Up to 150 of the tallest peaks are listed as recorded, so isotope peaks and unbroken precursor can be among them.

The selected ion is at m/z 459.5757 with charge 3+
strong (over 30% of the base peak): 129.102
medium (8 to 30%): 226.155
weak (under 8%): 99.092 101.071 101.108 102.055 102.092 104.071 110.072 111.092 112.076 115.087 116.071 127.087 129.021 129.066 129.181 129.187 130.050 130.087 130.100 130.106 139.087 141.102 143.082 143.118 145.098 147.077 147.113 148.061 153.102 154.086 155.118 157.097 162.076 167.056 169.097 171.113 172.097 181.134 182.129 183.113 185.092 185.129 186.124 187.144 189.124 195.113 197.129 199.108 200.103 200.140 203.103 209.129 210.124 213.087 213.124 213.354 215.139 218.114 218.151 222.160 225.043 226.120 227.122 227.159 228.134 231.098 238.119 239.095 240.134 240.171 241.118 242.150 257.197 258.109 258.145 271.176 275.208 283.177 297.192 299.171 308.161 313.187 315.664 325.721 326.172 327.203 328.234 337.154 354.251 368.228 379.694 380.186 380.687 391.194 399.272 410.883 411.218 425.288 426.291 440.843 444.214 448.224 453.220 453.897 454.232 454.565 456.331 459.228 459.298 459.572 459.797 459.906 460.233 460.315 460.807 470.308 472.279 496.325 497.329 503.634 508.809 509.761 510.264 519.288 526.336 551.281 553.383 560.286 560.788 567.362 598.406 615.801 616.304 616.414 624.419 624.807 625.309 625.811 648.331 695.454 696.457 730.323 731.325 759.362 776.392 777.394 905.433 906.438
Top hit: KETIEQEKRSE
ID confidence: very strong, 99%
Precursor error: +7.9 ppm
Matched intensity: 24%
Protein match: Thymosin beta-10 (TMSB10, P63313)
Taxon: Homo sapiens
Measured neutral mass: 1375.705 Da
Assignments: immonium Q (101.071) | a1 (101.108) | immonium E (102.055) | y1-18 (130.050) | y1 (148.061) | b2-18 (240.134) | b2-17 (241.118) | b2 (258.145) | y5-18(2+) (315.664) | y6-18(2+) (379.694) | y6-17(2+) (380.186) | y6-17(2+) iso1 (380.687) | y3 (391.194) | y7-18(2+) (444.214) | y7(2+) (453.220) | precursor-17(3+) (453.897) | precursor-17(3+) iso1 (454.232) | precursor-17(3+) iso2 (454.565) | precursor(3+) (459.572) | precursor(3+) iso1 (459.906) | b4 (472.279) | y8(2+) (509.761) | y8(2+) iso1 (510.264) | y4 (519.288) | y9-18(2+) (551.281) | y9(2+) (560.286) | y9(2+) iso1 (560.788) | y10-18(2+) (615.801) | y10-18(2+) iso1 (616.304) | y10(2+) (624.807) | y10(2+) iso1 (625.309) | y10(2+) iso2 (625.811) | y5 (648.331) | y6-17 (759.362) | y6 (776.392) | y6 iso1 (777.394) | y7 (905.433) | y7 iso1 (906.438)

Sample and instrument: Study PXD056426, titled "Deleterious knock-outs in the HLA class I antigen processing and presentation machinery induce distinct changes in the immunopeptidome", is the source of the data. Source organism: Homo sapiens. Recorded for this sample: strain: HAP1; material: cultured cells; extract: HLA class I immunopeptides (W6/32 immunoprecipitation). Protease treatment was omitted before the peptides were measured. Setup: Q Exactive HF, HCD.